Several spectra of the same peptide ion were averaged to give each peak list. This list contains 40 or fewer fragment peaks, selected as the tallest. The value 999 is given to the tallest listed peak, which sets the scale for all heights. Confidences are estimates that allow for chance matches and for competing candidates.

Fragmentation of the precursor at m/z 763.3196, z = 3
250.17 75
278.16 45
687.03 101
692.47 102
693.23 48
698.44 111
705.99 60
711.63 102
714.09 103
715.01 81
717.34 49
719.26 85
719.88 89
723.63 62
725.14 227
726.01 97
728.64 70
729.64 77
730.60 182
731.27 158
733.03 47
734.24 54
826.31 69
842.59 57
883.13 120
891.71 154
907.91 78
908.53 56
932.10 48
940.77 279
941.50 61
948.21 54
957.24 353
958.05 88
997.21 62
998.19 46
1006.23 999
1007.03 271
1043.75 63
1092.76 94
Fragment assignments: y6 = 729.64, y14++ = 883.13, y15++ = 940.77, y16++ = 1006.23, b2 = 278.16, y15-H3PO4++ = 891.71, y16-H3PO4++ = 957.24, b6-NH3 = 734.24, b12-H3PO4++ = 731.27, a2 = 250.17
Proposed sequence: NYMDNLES[+79.9663]S[+79.9663]TEDDIIIKK, long shot / NYMDNLES[+79.9663]ST[+79.9663]EDDIIIKK, long shot / NYMDNLESS[+79.9663]T[+79.9663]EDDIIIKK, long shot

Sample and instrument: The specimen is from Plasmodium falciparum. Fragmentation was carried out by CID. Fragment tolerance: 0.5 m/z.